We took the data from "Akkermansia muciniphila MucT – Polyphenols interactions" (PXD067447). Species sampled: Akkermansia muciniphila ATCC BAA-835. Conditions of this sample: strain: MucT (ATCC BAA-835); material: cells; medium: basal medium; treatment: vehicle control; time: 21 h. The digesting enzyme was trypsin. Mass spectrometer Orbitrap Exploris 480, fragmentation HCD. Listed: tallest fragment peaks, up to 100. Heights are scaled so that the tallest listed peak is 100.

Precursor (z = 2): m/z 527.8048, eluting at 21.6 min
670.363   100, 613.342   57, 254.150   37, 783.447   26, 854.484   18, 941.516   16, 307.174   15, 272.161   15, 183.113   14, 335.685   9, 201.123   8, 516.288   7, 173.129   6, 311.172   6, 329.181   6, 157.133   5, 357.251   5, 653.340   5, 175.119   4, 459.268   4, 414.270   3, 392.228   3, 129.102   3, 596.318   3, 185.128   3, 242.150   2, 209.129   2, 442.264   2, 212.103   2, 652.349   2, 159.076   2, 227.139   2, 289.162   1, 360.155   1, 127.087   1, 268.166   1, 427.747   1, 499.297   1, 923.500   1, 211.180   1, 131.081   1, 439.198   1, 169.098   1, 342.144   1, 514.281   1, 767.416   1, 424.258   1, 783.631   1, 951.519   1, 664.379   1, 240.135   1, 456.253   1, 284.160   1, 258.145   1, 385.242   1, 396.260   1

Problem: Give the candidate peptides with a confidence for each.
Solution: LSALGPGGLNR
ID confidence: 99%
Also possible: n/a

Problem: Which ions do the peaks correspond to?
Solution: int(SA-CO) 131.081; int(AL-CO) 157.133; int(SA) 159.076; a2 173.129; y1 175.119; b2-H2O 183.113; int(AL) 185.128; b2 201.123; int(GPG) 212.103; int(ALG) 242.150; b3-H2O 254.150; int(LGP) 268.166; b3 272.161; y2 289.162; y6(2+) 307.174; int(SALG) 329.181; y7(2+) 335.685; a4 357.251; b4 385.242; y8(2+) 392.228; a5 414.270; b5-H2O 424.258; y9(2+) 427.747; b5 442.264; y4 459.268; y5 516.288; y6-NH3 596.318; y6 613.342; y7-NH3 653.340; y7 670.363; y8 783.447; y9 854.484; y10-H2O 923.500; y10 941.516

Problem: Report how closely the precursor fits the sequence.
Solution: The calculated m/z equals 527.8038; accordingly, the error equals +1.9 ppm.

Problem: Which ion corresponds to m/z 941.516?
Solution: The peak at m/z 941.516 is the ion y10, which here means the last 10 residues (SALGPGGLNR), charge 1+.

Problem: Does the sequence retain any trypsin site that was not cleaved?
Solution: Zero.